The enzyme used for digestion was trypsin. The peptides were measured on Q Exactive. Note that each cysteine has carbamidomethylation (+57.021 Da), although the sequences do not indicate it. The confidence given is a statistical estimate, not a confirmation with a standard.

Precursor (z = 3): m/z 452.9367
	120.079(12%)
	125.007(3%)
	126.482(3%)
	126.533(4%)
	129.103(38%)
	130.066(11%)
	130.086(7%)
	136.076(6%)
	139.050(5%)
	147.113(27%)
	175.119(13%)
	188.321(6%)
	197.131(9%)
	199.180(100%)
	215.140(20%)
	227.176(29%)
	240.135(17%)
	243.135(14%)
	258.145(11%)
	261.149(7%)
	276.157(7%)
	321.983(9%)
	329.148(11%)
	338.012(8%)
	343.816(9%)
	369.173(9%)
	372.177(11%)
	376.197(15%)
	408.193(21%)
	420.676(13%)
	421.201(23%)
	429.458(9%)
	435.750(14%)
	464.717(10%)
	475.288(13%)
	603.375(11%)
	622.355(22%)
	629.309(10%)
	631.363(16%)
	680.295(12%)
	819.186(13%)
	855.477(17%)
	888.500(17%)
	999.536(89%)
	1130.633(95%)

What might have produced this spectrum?
1. LLLEEKEILEK (99%)

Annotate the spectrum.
[(129.103, "y1-H2O+"), (130.066, "y2-NH3++"), (130.086, "y1-NH3+"), (147.113, "y1+"), (199.180, "a2+"), (215.140, "internal LE-CO"), (227.176, "b2+"), (243.135, "internal LE"), (258.145, "y2-H2O+"), (276.157, "y2+"), (372.177, "internal LEE"), (435.750, "y7-H2O++"), (622.355, "y10++"), (631.363, "y5+"), (855.477, "b7+"), (888.500, "y7+"), (999.536, "y8-H2O+"), (1130.633, "y9+")]

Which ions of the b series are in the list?
b2 and b7.

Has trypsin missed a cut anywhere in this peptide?
1; cleavage was missed after K6.

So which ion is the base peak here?
Assignment for m/z 199.180: a2+, i.e. the first 2 residues (LL), charge 1+, minus CO.

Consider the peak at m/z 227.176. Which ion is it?
The annotation at m/z 227.176 is b2+, which stands for the first 2 residues (LL), charge 1+.